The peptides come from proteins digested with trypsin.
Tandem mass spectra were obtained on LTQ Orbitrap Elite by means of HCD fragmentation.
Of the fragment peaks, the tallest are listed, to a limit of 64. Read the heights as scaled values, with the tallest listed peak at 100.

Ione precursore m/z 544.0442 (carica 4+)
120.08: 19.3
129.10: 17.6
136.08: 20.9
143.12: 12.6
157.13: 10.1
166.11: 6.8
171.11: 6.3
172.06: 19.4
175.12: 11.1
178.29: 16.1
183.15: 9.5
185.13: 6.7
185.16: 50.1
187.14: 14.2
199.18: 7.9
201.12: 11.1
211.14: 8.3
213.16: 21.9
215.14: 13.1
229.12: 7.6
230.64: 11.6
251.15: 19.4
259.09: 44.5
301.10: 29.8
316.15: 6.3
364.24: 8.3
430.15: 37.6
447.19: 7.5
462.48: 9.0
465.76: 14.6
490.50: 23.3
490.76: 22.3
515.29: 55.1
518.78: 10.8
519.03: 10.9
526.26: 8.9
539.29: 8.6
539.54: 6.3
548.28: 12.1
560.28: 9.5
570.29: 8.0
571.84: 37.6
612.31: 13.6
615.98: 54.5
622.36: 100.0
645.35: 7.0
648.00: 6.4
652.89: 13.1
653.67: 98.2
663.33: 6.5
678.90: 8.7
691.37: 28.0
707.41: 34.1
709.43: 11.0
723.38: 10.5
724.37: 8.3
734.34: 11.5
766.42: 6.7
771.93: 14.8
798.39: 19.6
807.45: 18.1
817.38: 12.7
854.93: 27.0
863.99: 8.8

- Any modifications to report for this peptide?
  No, there is none to report.

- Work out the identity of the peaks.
  166.11 y2++, 175.12 y1+, 447.19 b4+, 465.76 y7++, 515.29 y8++, 560.28 b5+, 571.84 y9++, 622.36 y10++, 678.90 y11++, 707.41 y12++, 771.93 y13++, 807.45 y14++, 817.38 b8+, 863.99 y15++

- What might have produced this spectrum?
  MSDILAEGITIVEDINKRR (prob. 0.90)

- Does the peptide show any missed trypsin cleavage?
  2 in total, after K17 and R18.